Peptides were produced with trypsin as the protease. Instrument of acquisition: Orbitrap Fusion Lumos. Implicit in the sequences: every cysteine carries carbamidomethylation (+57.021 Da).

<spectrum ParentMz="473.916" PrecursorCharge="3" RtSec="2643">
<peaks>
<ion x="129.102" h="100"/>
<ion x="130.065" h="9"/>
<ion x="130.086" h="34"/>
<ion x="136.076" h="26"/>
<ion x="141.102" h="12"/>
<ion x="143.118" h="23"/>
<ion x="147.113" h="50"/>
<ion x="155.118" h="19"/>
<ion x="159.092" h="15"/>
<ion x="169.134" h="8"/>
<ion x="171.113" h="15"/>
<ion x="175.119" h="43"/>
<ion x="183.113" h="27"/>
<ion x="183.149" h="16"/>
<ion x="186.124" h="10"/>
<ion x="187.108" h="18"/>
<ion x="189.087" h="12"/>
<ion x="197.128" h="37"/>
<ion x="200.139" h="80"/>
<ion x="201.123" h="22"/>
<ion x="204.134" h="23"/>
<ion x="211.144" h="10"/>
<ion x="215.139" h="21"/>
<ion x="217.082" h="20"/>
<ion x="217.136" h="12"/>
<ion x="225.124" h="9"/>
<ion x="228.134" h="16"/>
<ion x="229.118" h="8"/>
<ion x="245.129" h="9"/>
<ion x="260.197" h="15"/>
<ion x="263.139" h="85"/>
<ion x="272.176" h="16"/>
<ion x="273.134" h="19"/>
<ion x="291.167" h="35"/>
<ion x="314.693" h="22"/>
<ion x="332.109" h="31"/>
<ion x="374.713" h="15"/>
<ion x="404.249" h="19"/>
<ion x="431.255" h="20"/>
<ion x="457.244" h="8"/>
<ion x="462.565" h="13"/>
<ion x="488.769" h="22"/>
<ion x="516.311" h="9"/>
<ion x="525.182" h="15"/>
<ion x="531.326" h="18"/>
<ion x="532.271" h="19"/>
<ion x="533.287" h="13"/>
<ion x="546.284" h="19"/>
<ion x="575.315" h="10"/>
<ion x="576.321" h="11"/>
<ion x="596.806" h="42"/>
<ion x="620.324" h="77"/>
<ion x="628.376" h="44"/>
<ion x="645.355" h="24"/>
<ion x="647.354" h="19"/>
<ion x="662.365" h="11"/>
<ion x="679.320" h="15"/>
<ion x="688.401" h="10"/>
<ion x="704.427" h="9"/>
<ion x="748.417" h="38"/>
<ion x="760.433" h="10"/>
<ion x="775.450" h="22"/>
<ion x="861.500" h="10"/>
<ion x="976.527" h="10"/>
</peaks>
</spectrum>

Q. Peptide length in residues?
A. 13 amino acid residues.

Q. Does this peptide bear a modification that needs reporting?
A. No modification to report.

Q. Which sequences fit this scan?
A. NLTDDLKSELSGK
Est. probability: 0.99

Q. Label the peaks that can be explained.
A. 129.102 y1-H2O; 130.086 y1-NH3; 147.113 y1; 186.124 y2-H2O; 187.108 y2-NH3; 200.139 a2; 204.134 y2; 228.134 b2; 291.167 y3; 332.109 int. TDD; 374.713 y7²⁺; 404.249 y4; 431.255 y8²⁺; 488.769 y9²⁺; 546.284 y10²⁺; 596.806 y11²⁺; 620.324 y6; 748.417 y7; 861.500 y8; 976.527 y9

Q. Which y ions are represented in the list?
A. y1, y2, y3, y4, y6, y7, y8, y9, y10 and y11.

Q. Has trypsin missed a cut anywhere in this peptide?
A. 1, on the C-terminal side of K7.

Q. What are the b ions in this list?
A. b2.